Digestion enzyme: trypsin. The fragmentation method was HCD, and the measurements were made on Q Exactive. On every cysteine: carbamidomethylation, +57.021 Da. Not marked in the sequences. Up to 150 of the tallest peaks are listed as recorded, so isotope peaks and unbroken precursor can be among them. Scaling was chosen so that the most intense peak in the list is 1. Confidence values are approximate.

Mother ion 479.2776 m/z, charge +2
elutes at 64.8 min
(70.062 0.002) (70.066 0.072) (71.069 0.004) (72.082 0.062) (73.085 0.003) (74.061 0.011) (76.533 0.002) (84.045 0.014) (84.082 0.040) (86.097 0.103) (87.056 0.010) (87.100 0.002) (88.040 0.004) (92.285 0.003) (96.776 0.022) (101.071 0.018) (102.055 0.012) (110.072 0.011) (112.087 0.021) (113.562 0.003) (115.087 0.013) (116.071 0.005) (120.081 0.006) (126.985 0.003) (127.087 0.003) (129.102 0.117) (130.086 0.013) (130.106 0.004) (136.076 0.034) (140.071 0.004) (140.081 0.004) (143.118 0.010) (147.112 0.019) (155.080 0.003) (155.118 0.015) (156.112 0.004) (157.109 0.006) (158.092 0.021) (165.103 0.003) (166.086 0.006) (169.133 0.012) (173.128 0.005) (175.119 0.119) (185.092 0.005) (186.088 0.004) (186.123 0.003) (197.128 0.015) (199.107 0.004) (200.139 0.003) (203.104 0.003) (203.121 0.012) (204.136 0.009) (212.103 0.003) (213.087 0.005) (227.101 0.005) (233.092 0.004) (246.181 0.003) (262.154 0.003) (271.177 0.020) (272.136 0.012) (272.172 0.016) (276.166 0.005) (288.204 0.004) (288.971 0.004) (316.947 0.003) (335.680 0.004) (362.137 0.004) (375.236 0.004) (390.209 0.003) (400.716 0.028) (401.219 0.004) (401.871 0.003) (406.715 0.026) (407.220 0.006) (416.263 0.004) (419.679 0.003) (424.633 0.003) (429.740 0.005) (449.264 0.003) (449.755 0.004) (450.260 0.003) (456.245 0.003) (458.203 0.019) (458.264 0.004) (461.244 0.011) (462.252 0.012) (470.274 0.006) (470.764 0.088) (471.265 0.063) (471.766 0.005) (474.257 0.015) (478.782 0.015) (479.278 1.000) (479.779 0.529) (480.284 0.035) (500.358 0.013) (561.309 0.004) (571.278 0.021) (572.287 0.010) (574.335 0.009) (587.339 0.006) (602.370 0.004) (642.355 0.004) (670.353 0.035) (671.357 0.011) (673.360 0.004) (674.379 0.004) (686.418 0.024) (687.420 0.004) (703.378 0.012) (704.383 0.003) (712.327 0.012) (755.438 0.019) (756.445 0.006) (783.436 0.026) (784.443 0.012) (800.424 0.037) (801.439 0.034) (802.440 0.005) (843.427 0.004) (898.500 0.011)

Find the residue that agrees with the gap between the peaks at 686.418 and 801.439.
The separation is 115.021, consistent with aspartate (D) at residue mass 115.027.

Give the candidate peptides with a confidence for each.
RDGEIVLR
Certainty: 0.98

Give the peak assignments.
- 72.082: immonium V
- 73.085: immonium V 13C
- 84.045: immonium E-18
- 86.097: immonium L/I
- 87.100: immonium L/I 13C
- 88.040: immonium D
- 102.055: immonium E
- 112.087: immonium R-17
- 157.109: y(1)-18
- 158.092: y(1)-17
- 175.119: y(1)
- 271.177: y(2)-17
- 272.136: b(2)
- 288.204: y(2)
- 335.680: b(6)(2+)
- 458.203: b(4)
- 470.274: precursor-18(2+)
- 470.764: precursor-17(2+)
- 471.265: precursor-17(2+) 13C
- 471.766: precursor-17(2+) 13C2
- 479.278: precursor(2+)
- 479.779: precursor(2+) 13C
- 480.284: precursor(2+) 13C2
- 500.358: y(4)
- 571.278: b(5)
- 572.287: b(5) 13C
- 642.355: a(6)
- 670.353: b(6)
- 671.357: b(6) 13C
- 686.418: y(6)
- 687.420: y(6) 13C
- 755.438: a(7)
- 756.445: a(7) 13C
- 783.436: b(7)
- 784.443: b(7) 13C
- 801.439: y(7)
- 802.440: y(7) 13C

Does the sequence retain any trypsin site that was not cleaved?
No cut occurred after R1, so the count is 1.